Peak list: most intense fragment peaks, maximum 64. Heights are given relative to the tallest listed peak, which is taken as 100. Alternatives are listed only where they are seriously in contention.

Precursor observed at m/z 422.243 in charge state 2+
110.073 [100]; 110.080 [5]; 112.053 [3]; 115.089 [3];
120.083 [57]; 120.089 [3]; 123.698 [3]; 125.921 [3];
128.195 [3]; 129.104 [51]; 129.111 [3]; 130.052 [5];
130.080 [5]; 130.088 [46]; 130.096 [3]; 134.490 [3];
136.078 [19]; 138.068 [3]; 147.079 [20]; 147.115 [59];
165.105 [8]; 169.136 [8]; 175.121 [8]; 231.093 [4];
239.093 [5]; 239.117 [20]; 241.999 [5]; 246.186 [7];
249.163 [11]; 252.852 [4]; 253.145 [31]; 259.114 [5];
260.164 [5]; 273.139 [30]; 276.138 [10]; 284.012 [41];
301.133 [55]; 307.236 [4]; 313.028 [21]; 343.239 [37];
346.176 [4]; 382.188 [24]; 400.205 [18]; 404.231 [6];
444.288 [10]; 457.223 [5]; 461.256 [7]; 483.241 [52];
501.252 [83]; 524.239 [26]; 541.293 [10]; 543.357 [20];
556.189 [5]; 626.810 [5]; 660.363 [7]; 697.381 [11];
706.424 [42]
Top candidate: HYVTPVK [99%]
Formula: C40H62N10O10; Theoretical neutral mass: 842.4650 Da; Species: Homo sapiens
Fragment annotation: imm H = 110.07 | b4 = 501.25 | y1 = 147.12 | b2 = 301.13 | b4-H2O = 483.24 | y1-H2O = 129.10 | y1-NH3 = 130.09 | y6 = 706.42 | y3 = 343.24 | a2 = 273.14 | y5 = 543.36 | imm Y = 136.08 | b3 = 400.21 | b6 = 697.38 | y4 = 444.29 | y2 = 246.19

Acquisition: This sample is of Homo sapiens origin. Which fragmentation method? HCD.